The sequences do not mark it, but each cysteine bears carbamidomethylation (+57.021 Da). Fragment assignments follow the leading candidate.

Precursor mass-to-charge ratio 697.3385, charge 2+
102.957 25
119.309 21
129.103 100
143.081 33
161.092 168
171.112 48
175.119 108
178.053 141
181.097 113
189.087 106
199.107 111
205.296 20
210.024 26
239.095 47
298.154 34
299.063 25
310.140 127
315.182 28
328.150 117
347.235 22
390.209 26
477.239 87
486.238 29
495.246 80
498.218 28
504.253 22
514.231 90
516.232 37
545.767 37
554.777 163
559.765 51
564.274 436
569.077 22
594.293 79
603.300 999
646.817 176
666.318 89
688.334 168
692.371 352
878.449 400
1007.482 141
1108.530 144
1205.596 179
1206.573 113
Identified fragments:
175.119	y1
390.209	y3
477.239	y4
564.274	y5
692.371	y6
878.449	y7
1007.482	y8
504.253	y8²⁺
1108.530	y9
554.777	y9²⁺
1205.596	y10
603.300	y10²⁺
646.817	y11²⁺
189.087	b2
516.232	b5
495.246	y8-H2O²⁺
545.767	y9-H2O²⁺
594.293	y10-H2O²⁺
498.218	b5-H2O
161.092	a2
688.334	precursor-H2O²⁺
171.112	int PT-CO
181.097	int PT-H2O
199.107	int PT
310.140	int PTE-H2O
315.182	int WK
328.150	int PTE
514.231	int PTEW
Likeliest peptide: TSPTEWKSSSQR - 99%
PTMs: none | Calculated monoisotopic mass: 1392.6634 Da | Explained intensity: 85% | From protein: Cytosolic 5'-nucleotidase 1B (NT5C1B, Q96P26) | Location: 238-249 | Order taken from the database: S10-Q11

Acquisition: Species sampled: Homo sapiens. Sample conditions: material: ejaculated spermatozoa. Proteolytic enzyme: trypsin. Acquired with HCD fragmentation.